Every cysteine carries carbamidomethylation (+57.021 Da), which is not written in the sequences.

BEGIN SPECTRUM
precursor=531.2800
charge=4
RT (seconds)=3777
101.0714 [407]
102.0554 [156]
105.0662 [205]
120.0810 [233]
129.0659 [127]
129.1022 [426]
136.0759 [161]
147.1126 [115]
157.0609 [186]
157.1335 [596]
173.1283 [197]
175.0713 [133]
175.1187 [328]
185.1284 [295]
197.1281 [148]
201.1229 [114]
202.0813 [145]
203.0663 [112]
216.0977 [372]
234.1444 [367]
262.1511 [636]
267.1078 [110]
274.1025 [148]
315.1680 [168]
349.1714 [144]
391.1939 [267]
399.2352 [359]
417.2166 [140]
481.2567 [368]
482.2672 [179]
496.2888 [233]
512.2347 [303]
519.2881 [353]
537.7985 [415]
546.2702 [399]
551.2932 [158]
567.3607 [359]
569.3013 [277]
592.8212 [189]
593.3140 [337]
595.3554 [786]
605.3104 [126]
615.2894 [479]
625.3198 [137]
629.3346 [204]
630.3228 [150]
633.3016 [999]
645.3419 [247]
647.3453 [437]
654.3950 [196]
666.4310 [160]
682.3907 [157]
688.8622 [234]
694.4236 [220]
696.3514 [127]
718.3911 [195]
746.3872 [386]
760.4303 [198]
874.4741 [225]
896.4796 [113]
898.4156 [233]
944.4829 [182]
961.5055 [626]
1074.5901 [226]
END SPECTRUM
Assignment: M(ox)RIESLSSQLSNLQKESR, high
Modifications: oxidation on M1
Formula: C86H152N28O32S
Calculated mass: 2121.0848 Da
Explained intensity: 63%
Backbone bonds with an ion: 13 of 17
Species: Homo sapiens
Fragment ions: Imm-Q 101.0714, Imm-E 102.0554, SS-H2O internal 157.0609, SL-CO internal 173.1283, SS internal 175.0713, y1 175.1187, SL internal 201.1229, SN internal 202.0813, SQ internal 216.0977, y2 262.1511, y5-H2O++ 315.1680, y3 391.1939, RIE internal 399.2352, b7++ 417.2166, y8++ 481.2567, y4 519.2881, y9++ 537.7985, b4 546.2702, b5-CH4SO 569.3013, y10-H2O++ 592.8212, y10-NH3++ 593.3140, a5 605.3104, b5-H2O 615.2894, y5-H2O 629.3346, y5-NH3 630.3228, b5 633.3016, y11++ 645.3419, y5 647.3453, b6-CH4SO 682.3907, y12++ 688.8622, a6 718.3911, b6 746.3872, y6 760.4303, y7 874.4741, y8-NH3 944.4829, y8 961.5055, y9 1074.5901

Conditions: Sample organism: Homo sapiens. Conditions of this sample: material: peripheral blood mononuclear cells; treatment: inflammatory stimulation plus dexamethasone; extract: nuclear proteins; method: Q Exactive LC-MS/MS. The digesting enzyme was trypsin. Fragment ions were generated by HCD.